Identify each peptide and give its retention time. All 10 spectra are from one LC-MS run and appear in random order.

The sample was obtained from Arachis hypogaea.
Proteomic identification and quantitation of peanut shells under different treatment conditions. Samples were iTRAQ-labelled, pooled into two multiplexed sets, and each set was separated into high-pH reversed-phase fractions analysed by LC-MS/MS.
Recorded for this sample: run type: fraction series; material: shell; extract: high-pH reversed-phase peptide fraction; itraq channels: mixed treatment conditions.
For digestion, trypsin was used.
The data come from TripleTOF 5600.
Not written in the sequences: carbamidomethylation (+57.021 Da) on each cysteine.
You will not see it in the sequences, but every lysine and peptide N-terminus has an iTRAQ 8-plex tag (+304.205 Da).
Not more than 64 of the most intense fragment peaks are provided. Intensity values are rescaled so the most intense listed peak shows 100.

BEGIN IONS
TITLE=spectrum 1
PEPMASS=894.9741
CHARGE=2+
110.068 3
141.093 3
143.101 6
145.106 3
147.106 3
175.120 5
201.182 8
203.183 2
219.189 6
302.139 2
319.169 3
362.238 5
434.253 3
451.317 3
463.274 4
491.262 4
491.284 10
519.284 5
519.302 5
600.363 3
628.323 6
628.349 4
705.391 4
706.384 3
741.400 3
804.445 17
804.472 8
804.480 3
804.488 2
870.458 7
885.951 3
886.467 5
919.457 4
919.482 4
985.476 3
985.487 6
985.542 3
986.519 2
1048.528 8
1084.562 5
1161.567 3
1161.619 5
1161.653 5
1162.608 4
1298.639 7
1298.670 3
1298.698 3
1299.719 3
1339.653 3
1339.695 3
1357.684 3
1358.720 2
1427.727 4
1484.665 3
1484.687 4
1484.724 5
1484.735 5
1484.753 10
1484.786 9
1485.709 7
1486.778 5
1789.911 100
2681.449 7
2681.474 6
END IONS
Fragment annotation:
  175.120 y1 +R
  319.169 y3 +SG
  519.284 y5 +SL
  705.391 y7 +SV
  804.445 y8 +V
  919.482 y9 +D
  1048.528 y10 +E
  1161.619 y11 +L
  1298.670 y12 +H
  1427.727 y13 +E
  362.238 b1 +G
  491.284 b2 +E
  870.458 b5 +HLE
  985.487 b6 +D
  1084.562 b7 +V
  1357.684 b10 +SVS
  1339.695 b10-H2O
  463.274 a2
  885.951 parent-H2O 2+
  886.467 parent-NH3 2+
  110.068 imm. H
Best hit: GEHLEDVSVSLSGR
Probability: 99%
Runners-up: none close
Retention time: 14.7 min

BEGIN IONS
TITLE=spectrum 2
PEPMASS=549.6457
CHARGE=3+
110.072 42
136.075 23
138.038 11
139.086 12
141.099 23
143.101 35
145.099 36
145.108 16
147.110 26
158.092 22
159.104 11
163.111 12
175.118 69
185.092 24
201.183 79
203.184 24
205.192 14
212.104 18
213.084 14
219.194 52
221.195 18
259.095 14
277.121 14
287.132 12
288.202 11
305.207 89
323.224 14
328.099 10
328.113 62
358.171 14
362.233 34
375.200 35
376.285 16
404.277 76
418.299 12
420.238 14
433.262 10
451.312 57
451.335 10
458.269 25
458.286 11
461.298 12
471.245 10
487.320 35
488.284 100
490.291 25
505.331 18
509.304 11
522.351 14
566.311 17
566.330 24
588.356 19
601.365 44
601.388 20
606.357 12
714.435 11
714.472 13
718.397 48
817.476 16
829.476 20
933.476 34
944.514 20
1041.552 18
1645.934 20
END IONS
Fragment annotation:
  175.118 y1 +R
  375.200 y3 +AE
  488.284 y4 +L
  601.365 y5 +I
  829.476 y7 +DL
  944.514 y8 +D
  1041.552 y9 +P
  404.277 b1 +V
  505.331 b2 +T
  933.476 b6
  158.092 y1-NH3
  287.132 y2-NH3
  358.171 y3-NH3
  487.320 b2-H2O
  588.356 b3-H2O
  376.285 a1
  328.113 internal PDD
Best hit: VTTPDDLILAER
Probability: 99%
Runners-up: none close
Retention time: 25.7 min

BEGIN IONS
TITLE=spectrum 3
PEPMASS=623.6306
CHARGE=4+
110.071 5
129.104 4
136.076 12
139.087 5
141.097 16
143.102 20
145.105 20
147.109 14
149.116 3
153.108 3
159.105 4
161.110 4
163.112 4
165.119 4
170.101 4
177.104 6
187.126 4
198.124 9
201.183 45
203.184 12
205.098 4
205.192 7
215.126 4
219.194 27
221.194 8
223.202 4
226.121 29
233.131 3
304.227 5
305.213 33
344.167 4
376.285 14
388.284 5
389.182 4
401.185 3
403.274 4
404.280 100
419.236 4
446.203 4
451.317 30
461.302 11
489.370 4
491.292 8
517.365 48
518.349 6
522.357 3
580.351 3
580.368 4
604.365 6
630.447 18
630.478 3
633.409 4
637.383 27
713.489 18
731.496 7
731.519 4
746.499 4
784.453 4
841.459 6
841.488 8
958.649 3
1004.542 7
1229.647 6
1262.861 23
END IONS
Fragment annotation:
  451.317 y1 +K
  580.368 y2 +E
  637.383 y3 +G
  784.453 y4 +F
  841.459 y5 +G
  1004.542 y6 +Y
  1229.647 y8 +PQ
  404.280 b1 +V
  517.365 b2 +I
  630.447 b3 +L
  731.496 b4 +T
  1262.861 b6 +VK
  713.489 b4-H2O
  376.285 a1
  489.370 a2
  177.104 internal GF-CO
  198.124 internal PQ-CO
  205.098 internal GF
  226.121 internal PQ
  389.182 internal PQY
  446.203 internal PQYG
  136.076 imm. Y
  305.213 whole tag
Best hit: VILTVKPQYGFGEK
Probability: 99%
Runners-up: none close
Retention time: 24.8 min

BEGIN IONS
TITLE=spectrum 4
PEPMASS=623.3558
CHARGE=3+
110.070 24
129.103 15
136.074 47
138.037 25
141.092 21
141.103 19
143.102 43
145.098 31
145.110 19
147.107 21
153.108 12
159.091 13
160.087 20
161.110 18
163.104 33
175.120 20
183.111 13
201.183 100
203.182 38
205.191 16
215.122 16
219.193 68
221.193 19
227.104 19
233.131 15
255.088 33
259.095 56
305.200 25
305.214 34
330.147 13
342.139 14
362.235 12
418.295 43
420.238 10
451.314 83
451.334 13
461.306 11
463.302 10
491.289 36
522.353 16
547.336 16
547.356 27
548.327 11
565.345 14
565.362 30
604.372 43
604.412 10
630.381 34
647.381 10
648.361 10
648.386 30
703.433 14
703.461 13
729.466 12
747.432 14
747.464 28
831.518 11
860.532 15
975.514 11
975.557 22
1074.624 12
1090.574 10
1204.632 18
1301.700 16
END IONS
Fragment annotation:
  451.314 y1 +K
  565.362 y2 +N
  418.295 b1 +L
  547.336 b2 +E
  648.386 b3 +T
  747.464 b4 +V
  860.532 b5 +L
  975.557 b6 +D
  1090.574 b7 +D
  1204.632 b8 +N
  548.327 y2-NH3
  630.381 b3-H2O
  305.214 whole tag
Best hit: LETVLDDNVNK
Probability: 99%
Runners-up: none close
Retention time: 27.2 min

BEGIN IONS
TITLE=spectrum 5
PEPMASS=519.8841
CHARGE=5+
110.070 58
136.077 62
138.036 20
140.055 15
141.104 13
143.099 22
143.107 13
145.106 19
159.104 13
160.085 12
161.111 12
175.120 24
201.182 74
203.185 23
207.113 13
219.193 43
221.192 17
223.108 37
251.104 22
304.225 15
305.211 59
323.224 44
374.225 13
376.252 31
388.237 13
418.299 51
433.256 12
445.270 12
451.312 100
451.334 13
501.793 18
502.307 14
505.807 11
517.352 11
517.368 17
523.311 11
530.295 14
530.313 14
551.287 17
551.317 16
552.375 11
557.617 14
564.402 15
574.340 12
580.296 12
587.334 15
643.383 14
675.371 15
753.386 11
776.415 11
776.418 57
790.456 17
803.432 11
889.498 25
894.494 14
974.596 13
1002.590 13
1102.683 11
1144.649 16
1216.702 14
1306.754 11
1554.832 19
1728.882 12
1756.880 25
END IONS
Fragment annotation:
  451.312 y1 +K
  564.402 y2 +I
  376.252 b1 +A
  776.418 b4 +RED
  889.498 b5 +I
  1002.590 b6 +I
  501.793 b6 2+
  1554.832 b11
  1756.880 b13 +DS
  643.383 b3-H2O
  974.596 a6
  1728.882 a13
  110.070 imm. H
  305.211 whole tag
Best hit: AREDIIVNSHDDSFQIK
Probability: 99%
Runners-up: none close
Retention time: 17.0 min

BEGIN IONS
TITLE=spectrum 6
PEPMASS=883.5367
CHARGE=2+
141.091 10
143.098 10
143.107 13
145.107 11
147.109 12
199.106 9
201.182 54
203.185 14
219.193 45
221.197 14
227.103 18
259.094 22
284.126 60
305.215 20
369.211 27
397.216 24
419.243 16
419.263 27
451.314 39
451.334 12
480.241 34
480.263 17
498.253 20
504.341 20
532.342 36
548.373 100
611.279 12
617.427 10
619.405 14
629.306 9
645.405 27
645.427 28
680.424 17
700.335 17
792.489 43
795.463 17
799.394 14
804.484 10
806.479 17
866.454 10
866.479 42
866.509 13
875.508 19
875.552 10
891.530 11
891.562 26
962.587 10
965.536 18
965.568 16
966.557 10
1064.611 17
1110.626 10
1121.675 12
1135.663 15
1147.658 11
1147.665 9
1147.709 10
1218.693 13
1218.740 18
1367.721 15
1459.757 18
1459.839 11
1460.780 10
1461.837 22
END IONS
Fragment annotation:
  451.314 y1 +K
  548.373 y2 +P
  619.405 y3 +A
  804.484 y5 +NA
  1121.675 y8 +FVA
  419.263 b1 +N
  532.342 b2 +L
  645.427 b3 +L
  792.489 b4 +F
  891.562 b5 +V
  962.587 b6 +A
  1147.665 b8 +NA
  1218.693 b9 +A
  504.341 a2
  617.427 a3
Best hit: NLLFVANAAPK
Probability: 99%
Runners-up: none close
Retention time: 24.3 min

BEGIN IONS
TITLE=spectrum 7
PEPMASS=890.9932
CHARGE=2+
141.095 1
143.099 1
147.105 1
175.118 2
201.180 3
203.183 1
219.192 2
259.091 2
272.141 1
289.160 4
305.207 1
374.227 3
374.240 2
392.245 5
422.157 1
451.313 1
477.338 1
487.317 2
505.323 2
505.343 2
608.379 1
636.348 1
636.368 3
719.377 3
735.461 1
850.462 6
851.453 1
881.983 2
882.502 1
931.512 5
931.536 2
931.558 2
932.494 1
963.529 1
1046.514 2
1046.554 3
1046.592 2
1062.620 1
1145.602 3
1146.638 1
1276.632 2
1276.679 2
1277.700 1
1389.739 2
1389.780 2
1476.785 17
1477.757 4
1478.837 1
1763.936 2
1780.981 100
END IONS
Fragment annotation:
  175.118 y1 +R
  289.160 y2 +N
  719.377 y6
  931.512 y8 +LV
  1046.554 y9 +D
  1145.602 y10 +V
  1276.679 y11 +M
  1389.739 y12 +L
  392.245 b1 +S
  505.323 b2 +L
  636.368 b3 +M
  850.462 b5 +VD
  1062.620 b7 +LV
  487.317 b2-H2O
  477.338 a2
  608.379 a3
  881.983 parent-H2O 2+
  1780.981 parent
Best hit: SLMVDLVSTLENR
Probability: 99%
Runners-up: none close
Retention time: 55.4 min

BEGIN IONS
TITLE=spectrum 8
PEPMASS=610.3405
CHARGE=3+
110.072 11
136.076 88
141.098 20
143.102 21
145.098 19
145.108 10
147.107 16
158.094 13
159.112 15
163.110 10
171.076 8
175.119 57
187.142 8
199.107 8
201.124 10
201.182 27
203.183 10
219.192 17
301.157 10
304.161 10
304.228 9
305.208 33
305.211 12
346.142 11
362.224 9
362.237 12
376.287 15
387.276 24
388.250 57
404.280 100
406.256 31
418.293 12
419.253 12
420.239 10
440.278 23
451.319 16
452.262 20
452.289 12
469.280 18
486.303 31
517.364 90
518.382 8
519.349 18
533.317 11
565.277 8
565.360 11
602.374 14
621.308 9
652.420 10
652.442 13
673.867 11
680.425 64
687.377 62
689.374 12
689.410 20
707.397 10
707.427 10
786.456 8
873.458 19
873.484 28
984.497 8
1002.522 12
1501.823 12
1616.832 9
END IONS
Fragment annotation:
  175.119 y1 +R
  486.303 y4 +PTL
  687.377 y6 +SN
  873.484 y8 +SV
  1002.522 y9 +E
  404.280 b1 +V
  517.364 b2 +L
  680.425 b3 +Y
  158.094 y1-NH3
  469.280 y4-NH3
  376.287 a1
  199.107 internal PT
  136.076 imm. Y
  305.211 whole tag
Best hit: VLYFESVSNPTLR
Probability: 99%
Runners-up: none close
Retention time: 37.0 min

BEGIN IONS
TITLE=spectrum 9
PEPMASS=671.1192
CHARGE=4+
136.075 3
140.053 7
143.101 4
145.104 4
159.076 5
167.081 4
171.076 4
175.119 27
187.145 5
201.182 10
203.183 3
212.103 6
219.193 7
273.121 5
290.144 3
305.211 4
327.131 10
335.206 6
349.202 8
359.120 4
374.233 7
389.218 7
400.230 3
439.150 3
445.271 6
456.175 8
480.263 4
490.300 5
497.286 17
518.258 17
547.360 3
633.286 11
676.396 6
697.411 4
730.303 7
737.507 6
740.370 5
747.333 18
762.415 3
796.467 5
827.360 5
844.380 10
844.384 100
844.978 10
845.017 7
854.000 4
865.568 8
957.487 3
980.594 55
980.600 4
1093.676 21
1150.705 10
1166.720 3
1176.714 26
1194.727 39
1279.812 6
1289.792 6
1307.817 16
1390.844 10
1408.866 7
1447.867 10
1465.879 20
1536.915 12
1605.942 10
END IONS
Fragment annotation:
  175.119 y1 +R
  290.144 y2 +D
  389.218 y3 +V
  518.258 y4 +E
  633.286 y5 +D
  747.333 y6 +N
  844.380 y7 +P
  737.507 b1 +K
  865.568 b2 +Q
  980.600 b3 +D
  1093.676 b4 +I
  1194.727 b5 +T
  1307.817 b6 +I
  1408.866 b7 +T
  1465.879 b8 +G
  1536.915 b9 +A
  273.121 y2-NH3
  730.303 y6-NH3
  827.360 y7-NH3
  1176.714 b5-H2O
  1289.792 b6-H2O
  1390.844 b7-H2O
  1447.867 b8-H2O
  1605.942 b10-H2O
  854.000 b11-H2O 2+
  1279.812 a6
  159.076 internal TG
  212.103 internal PN
  327.131 internal PND
  359.120 internal NDE
  456.175 internal PNDE
  305.211 whole tag
Best hit: KQDITITGASTLPNDEVDR
Probability: 99%
Runners-up: none close
Retention time: 16.9 min

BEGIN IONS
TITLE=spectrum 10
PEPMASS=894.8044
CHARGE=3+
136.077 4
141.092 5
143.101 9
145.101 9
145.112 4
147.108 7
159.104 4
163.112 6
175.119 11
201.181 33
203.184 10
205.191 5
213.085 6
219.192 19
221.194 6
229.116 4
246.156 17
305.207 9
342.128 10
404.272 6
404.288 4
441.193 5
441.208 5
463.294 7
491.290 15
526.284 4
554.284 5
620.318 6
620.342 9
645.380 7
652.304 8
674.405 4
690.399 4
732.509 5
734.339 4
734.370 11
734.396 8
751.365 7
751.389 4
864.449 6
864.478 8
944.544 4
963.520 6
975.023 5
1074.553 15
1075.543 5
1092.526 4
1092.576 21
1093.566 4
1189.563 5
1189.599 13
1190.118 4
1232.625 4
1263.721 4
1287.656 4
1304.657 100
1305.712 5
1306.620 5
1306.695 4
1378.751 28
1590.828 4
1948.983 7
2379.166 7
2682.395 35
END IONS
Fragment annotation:
  175.119 y1 +R
  246.156 y2 +A
  652.304 y5 +NYE
  751.365 y6 +V
  864.449 y7 +L
  963.520 y8 +V
  1092.576 y9 +E
  1304.657 y11 +PD
  975.023 y14 2+ +PKD
  491.290 b1 +W
  620.342 b2 +E
  734.370 b3 +N
  1263.721 b5 +PK
  1378.751 b6 +D
  1590.828 b8 +PD
  734.339 y6-NH3
  1074.553 y9-H2O
  1075.543 y9-NH3
  1189.599 y10-H2O
  463.294 a1
  2682.395 parent
  213.085 internal DP
  229.116 internal EV
  342.128 internal PDE
  441.193 internal PDEV
  645.380 internal PKD
  136.077 imm. Y
Best hit: WENPKDPDEVLVNYEAR
Probability: 99%
Runners-up: none close
Retention time: 25.4 min